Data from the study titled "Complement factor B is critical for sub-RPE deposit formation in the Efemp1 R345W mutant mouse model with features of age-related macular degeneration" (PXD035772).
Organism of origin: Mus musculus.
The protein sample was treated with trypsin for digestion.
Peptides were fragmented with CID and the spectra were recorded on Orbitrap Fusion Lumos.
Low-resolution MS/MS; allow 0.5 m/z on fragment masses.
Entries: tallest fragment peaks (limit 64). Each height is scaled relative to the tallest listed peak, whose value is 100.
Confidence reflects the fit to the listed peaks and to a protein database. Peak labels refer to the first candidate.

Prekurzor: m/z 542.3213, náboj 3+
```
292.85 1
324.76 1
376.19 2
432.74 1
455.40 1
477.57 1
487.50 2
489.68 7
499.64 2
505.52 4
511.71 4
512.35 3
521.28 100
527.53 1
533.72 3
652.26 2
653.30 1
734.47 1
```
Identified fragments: y6^2 489.68
Possible sequences:
  (tmt)-M(ox)RDVILFEK(tmt): 90%
Monoisotopic mass: 1623.9424 Da; Error: -0.2 ppm; Explained intensity: 5%; Backbone bonds with an ion: 1 of 8; From protein: Plasminogen (Plg, P20918); Protein positions: 88-96; Order not fixed by the main ion series: M1-D3, V4-K9